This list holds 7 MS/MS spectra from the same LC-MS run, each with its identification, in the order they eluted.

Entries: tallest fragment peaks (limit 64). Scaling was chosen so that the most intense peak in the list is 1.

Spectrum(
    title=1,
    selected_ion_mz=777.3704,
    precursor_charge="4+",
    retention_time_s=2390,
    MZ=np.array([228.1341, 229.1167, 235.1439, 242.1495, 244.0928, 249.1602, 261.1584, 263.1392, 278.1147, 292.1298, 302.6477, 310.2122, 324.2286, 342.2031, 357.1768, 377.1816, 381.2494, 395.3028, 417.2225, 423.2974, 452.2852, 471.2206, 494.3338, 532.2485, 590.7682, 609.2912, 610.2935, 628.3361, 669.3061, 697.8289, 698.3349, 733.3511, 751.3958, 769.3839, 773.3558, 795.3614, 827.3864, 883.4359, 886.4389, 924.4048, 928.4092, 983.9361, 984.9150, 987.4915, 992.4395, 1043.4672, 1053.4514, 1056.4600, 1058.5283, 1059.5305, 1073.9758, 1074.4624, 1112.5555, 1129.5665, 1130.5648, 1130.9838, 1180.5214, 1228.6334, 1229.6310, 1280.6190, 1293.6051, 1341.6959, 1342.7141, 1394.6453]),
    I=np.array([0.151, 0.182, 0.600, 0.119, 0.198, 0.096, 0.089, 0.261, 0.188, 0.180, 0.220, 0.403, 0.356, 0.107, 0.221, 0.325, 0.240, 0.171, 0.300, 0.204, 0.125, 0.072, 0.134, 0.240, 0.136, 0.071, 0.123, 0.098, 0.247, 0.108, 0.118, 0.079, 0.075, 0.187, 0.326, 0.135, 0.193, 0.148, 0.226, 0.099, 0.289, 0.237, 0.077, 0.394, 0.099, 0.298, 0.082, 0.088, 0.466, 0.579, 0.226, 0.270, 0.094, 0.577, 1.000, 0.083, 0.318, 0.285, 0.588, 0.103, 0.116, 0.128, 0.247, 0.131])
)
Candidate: VYNLQDLLYQSDC(cam)VTLHC(cam)TLHDQNR as its M+1 isotope (confident)
From protein: Subfamily S1B unassigned peptidase S01 family (EmuJ_001081400, A0A068YE95)
Fragment annotation: 417.2225 y3; 532.2485 y4; 669.3061 y5; 883.4359 y7; 1043.4672 y8; 1180.5214 y9; 590.7682 y9++; 1293.6051 y10; 1394.6453 y11; 697.8289 y11++; 827.3864 y13++; 928.4092 y15++; 992.4395 y16++; 1073.9758 y17++; 263.1392 b2; 377.1816 b3; 733.3511 b6; 983.9361 y16-NH3++; 235.1439 a2; 342.2031 int(DLL); 357.1768 int(LQD); 471.2206 int(NLQD); 698.3349 y11++ isotope

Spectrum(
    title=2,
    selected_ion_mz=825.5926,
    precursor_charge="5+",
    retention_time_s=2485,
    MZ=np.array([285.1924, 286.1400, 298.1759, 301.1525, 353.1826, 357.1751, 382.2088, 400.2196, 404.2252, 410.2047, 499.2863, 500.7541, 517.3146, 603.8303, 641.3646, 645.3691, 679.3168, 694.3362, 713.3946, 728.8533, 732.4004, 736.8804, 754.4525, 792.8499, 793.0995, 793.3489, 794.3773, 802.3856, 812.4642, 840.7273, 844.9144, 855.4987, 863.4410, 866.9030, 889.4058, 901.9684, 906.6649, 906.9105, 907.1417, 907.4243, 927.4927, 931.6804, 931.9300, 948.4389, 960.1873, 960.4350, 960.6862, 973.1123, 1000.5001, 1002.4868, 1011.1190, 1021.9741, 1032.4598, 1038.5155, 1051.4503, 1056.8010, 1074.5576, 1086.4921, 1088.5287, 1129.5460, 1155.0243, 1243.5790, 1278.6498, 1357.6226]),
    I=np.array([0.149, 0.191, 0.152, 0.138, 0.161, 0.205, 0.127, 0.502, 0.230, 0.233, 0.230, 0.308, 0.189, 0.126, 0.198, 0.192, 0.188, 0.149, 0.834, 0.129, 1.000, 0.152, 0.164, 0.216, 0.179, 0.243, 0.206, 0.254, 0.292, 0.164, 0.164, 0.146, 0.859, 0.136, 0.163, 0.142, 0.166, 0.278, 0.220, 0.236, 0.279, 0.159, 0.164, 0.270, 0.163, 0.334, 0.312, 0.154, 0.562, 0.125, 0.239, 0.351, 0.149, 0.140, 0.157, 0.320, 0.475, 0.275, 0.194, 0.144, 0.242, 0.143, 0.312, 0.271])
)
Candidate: VGKDVAALTVHDLGC(cam)NYHEFYEFVNNEHMSQLTQR as its M+2 isotope (fairly confident)
From protein: Ndr (EmuJ_001065500, A0A068YLB9)
Fragment annotation: 404.2252 y3; 517.3146 y4; 645.3691 y5; 732.4004 y6; 863.4410 y7; 1000.5001 y8; 500.7541 y8++; 1129.5460 y9; 1243.5790 y10; 1357.6226 y11; 679.3168 y11++; 728.8533 y12++; 802.3856 y13++; 866.9030 y14++; 948.4389 y15++; 1021.9741 y16++; 1086.4921 y17++; 1155.0243 y18++; 1011.1190 y24+++; 1056.8010 y25+++; 285.1924 b3; 400.2196 b4; 499.2863 b5; 641.3646 b7; 754.4525 b8; 855.4987 b9; 603.8303 b12++; 889.4058 b23+++; 382.2088 b4-H2O; 286.1400 int(DVA); 301.1525 int(GKD); 357.1751 int(DVAA)

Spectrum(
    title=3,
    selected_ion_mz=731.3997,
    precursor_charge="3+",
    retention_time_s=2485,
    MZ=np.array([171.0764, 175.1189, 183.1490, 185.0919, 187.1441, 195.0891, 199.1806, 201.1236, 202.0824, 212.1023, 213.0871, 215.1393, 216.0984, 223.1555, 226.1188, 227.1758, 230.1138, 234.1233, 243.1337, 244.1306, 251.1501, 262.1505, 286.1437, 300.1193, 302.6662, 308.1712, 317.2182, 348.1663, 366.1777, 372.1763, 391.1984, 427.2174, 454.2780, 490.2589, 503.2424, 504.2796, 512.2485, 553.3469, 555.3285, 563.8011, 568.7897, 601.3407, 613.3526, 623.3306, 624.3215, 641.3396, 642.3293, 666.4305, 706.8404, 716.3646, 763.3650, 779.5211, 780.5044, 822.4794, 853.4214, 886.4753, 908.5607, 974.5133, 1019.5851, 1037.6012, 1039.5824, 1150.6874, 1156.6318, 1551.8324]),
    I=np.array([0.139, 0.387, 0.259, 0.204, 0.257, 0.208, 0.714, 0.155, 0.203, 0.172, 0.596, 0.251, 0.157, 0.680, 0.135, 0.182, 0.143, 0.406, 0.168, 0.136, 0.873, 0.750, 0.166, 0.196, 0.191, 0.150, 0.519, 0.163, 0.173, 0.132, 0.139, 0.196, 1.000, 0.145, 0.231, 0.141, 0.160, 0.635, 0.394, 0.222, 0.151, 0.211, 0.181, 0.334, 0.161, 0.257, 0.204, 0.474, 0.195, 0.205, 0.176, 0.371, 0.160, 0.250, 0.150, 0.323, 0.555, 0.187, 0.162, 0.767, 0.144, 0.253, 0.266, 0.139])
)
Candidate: HLDKFPDSTLEELIVHGLK as its M+1 isotope (confident)
From protein: Proteasome subunit alpha type (EmuJ_000750500, A0A068Y9N0)
Fragment annotation: 317.2182 y3; 454.2780 y4; 553.3469 y5; 666.4305 y6; 779.5211 y7; 908.5607 y8; 1037.6012 y9; 1150.6874 y10; 251.1501 b2; 366.1777 b3; 641.3396 b5; 853.4214 b7; 427.2174 b7++; 706.8404 b12++; 1019.5851 y9-H2O; 348.1663 b3-H2O; 623.3306 b5-H2O; 624.3215 b5-NH3; 512.2485 b9-H2O++; 568.7897 b10-H2O++; 223.1555 a2; 185.0919 int(PD-CO); 187.1441 int(TL-CO); 195.0891 int(HG); 199.1806 int(LI-CO); 213.0871 int(PD); 215.1393 int(TL); 227.1758 int(LI); 243.1337 int(LE); 244.1306 int(DK); 300.1193 int(PDS); 308.1712 int(HGL); 372.1763 int(LEE); 391.1984 int(DKF); 504.2796 int(LDKF)

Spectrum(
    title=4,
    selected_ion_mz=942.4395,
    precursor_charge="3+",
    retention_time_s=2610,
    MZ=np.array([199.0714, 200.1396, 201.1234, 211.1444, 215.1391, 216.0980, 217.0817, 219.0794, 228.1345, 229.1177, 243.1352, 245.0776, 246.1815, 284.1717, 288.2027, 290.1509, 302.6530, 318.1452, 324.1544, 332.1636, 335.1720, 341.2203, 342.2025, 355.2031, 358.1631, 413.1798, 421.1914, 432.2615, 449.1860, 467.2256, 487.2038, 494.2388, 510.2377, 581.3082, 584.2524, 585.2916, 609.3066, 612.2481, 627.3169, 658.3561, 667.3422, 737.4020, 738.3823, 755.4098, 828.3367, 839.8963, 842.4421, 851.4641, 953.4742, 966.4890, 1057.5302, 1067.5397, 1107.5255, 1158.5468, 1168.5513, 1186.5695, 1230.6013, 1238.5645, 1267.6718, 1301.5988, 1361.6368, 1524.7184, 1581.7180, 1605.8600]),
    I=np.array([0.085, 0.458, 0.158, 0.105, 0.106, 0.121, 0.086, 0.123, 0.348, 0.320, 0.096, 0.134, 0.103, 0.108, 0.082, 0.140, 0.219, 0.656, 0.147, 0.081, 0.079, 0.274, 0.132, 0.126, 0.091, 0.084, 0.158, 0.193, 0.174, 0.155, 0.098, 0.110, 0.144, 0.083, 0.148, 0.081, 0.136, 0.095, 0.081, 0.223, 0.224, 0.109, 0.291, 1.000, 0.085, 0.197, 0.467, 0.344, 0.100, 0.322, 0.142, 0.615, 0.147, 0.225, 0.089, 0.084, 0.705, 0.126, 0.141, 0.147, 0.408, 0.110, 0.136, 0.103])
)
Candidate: IDLEEYTKDMWVDESQSPPEWVK as its M+1 isotope (confident)
From protein: Reticulocalbin-3 (EmuJ_000245300, A0A087W263)
Fragment annotation: 246.1815 y2; 432.2615 y3; 658.3561 y5; 755.4098 y6; 842.4421 y7; 1057.5302 y9; 1186.5695 y10; 1301.5988 y11; 229.1177 b2; 342.2025 b3; 1107.5255 b9; 1238.5645 b10; 737.4020 y6-H2O; 738.3823 y6-NH3; 953.4742 y8-NH3; 201.1234 a2; 324.1544 int(PPE); 358.1631 int(DLE); 413.1798 int(PEW); 487.2038 int(DLEE); 510.2377 int(PPEW); 609.3066 int(PPEWV)

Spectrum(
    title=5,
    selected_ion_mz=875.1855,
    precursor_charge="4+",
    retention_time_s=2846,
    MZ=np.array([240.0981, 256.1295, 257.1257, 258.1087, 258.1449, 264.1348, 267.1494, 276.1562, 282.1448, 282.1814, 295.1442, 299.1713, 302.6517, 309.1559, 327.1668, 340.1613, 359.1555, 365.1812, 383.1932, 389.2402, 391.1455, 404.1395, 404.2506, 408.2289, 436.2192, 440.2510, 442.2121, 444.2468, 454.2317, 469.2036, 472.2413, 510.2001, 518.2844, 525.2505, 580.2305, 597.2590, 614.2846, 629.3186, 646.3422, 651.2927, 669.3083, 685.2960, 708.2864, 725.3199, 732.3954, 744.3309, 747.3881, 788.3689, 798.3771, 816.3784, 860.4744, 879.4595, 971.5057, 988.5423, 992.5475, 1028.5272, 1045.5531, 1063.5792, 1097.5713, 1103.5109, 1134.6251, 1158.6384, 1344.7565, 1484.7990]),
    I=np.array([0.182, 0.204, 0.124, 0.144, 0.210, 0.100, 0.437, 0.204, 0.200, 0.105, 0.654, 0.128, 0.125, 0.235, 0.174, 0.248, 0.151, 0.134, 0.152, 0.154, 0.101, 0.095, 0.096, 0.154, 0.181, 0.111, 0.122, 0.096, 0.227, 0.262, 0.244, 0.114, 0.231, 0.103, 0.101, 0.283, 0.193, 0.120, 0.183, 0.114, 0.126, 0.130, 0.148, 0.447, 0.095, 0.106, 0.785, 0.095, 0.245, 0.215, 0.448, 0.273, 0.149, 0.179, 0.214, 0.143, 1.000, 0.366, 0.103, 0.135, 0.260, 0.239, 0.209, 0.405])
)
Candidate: FFIC(cam)TFPNQEQQPTTTAPASALGQLTQEIEK as its M+2 isotope (fairly confident)
From protein: Vesicle associated membrane protein vamp (EmuJ_001122200, A0A068YJK7)
Fragment annotation: 276.1562 y2; 389.2402 y3; 518.2844 y4; 646.3422 y5; 747.3881 y6; 860.4744 y7; 988.5423 y8; 1045.5531 y9; 1158.6384 y10; 1484.7990 y14; 295.1442 b2; 408.2289 b3; 669.3083 b5; 816.3784 b6; 258.1449 y2-H2O; 629.3186 y5-NH3; 971.5057 y8-NH3; 1028.5272 y9-NH3; 1097.5713 y21-H2O++; 651.2927 b5-H2O; 267.1494 a2; 240.0981 int(QE-H2O); 256.1295 int(PAS); 257.1257 int(QQ); 258.1087 int(QE); 299.1713 int(LGQ); 309.1559 int(QPT-H2O); 327.1668 int(QPT); 340.1613 int(PNQ); 359.1555 int(TQE); 440.2510 int(PASAL); 469.2036 int(PNQE); 472.2413 int(LTQE); 725.3199 int(PNQEQQ)

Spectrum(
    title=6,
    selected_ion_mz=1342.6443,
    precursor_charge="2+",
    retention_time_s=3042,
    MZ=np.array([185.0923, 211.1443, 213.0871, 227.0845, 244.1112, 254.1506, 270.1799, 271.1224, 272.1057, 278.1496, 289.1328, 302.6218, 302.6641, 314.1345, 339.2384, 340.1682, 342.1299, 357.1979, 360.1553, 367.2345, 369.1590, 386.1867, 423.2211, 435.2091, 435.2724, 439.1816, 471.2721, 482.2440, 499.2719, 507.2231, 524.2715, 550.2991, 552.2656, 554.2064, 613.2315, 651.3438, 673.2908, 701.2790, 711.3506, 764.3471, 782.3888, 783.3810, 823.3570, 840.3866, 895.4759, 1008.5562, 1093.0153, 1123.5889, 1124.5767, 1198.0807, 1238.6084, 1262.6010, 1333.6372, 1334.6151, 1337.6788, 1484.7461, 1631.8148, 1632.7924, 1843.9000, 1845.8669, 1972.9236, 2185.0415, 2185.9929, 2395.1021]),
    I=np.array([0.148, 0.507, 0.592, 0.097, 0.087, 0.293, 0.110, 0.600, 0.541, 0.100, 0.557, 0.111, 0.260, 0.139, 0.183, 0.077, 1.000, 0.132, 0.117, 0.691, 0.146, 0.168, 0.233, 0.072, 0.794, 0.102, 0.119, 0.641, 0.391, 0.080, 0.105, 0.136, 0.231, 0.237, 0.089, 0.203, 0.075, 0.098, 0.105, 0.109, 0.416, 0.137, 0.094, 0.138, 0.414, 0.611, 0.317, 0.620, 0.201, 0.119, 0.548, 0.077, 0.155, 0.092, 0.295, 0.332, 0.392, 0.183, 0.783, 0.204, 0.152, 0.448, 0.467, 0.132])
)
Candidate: C(cam)KPLPDEPDFFVDDIIMTDFLR as its M+1 isotope (confident)
From protein: Retinaldehyde binding protein (EmuJ_001146700, A0A068YGH9)
Fragment annotation: 435.2724 y3; 550.2991 y4; 651.3438 y5; 782.3888 y6; 895.4759 y7; 1008.5562 y8; 1123.5889 y9; 1238.6084 y10; 1337.6788 y11; 1484.7461 y12; 1631.8148 y13; 1843.9000 y15; 1972.9236 y16; 2185.0415 y18; 1093.0153 y18++; 1198.0807 y20++; 289.1328 b2; 386.1867 b3; 499.2719 b4; 711.3506 b6; 840.3866 b7; 271.1224 b2-H2O; 272.1057 b2-NH3; 369.1590 b3-NH3; 482.2440 b4-NH3; 471.2721 a4; 1333.6372 p-NH3++; 185.0923 int(PD-CO); 211.1443 int(PL); 213.0871 int(PD); 339.2384 int(KPL); 342.1299 int(PDE); 360.1553 int(PDF); 423.2211 int(PLPD); 439.1816 int(PDEP); 507.2231 int(PDFF); 552.2656 int(PLPDE); 554.2064 int(PDEPD); 701.2790 int(PDEPDF)

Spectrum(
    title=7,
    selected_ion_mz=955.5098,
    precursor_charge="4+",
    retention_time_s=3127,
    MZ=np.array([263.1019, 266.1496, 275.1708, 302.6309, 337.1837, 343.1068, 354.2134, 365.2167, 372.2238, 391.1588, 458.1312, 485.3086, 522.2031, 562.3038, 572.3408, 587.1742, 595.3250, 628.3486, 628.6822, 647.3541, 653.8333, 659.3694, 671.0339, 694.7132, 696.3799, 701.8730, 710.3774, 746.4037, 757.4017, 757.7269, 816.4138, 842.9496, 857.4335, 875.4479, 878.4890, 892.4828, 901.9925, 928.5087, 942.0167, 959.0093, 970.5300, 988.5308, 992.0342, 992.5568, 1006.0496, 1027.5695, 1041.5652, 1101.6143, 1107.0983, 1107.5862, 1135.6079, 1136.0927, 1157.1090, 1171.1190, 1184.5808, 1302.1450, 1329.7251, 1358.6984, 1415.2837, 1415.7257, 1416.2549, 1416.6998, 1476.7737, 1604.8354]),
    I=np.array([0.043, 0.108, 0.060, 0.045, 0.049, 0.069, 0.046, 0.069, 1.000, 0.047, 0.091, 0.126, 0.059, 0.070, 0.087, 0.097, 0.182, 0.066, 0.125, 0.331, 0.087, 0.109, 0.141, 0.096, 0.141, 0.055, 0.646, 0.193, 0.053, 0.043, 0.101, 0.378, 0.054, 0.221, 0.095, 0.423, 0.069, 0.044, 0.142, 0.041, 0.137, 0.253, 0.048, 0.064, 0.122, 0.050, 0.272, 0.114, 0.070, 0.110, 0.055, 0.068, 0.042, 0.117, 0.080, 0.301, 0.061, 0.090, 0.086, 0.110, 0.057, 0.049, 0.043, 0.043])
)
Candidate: QRGRPYLFSNSLPPAVVGAAMGAFDLLIESSSLPQK as its M+2 isotope (confident)
From protein: 2 amino 3 ketobutyrate coenzyme A ligase (EmuJ_000107200, A0A087VY86)
Fragment annotation: 275.1708 y2; 372.2238 y3; 485.3086 y4; 572.3408 y5; 659.3694 y6; 746.4037 y7; 875.4479 y8; 988.5308 y9; 1101.6143 y10; 1329.7251 y12; 653.8333 b11++; 710.3774 b12++; 842.9496 b15++; 562.3038 b15+++; 892.4828 b16++; 595.3250 b16+++; 942.0167 b17++; 628.3486 b17+++; 970.5300 b18++; 647.3541 b18+++; 1006.0496 b19++; 671.0339 b19+++; 1041.5652 b20++; 694.7132 b20+++; 757.4017 b22+++; 1171.1190 b23++; 1358.6984 b26++; 354.2134 y3-H2O; 857.4335 y8-H2O; 263.1019 int(FD); 266.1496 int(PPA); 365.2167 int(PPAV); 391.1588 int(GAFD); 628.6822 b17+++ isotope

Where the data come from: The specimen is from Echinococcus multilocularis. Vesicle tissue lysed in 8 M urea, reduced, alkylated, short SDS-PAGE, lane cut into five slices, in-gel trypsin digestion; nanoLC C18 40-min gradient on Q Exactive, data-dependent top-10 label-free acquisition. Experimental condition: material: metacestode vesicle tissue; method: nanoLC C18, Q Exactive, data-dependent label-free. The proteins underwent trypsin digestion. Peptide fragmentation: HCD.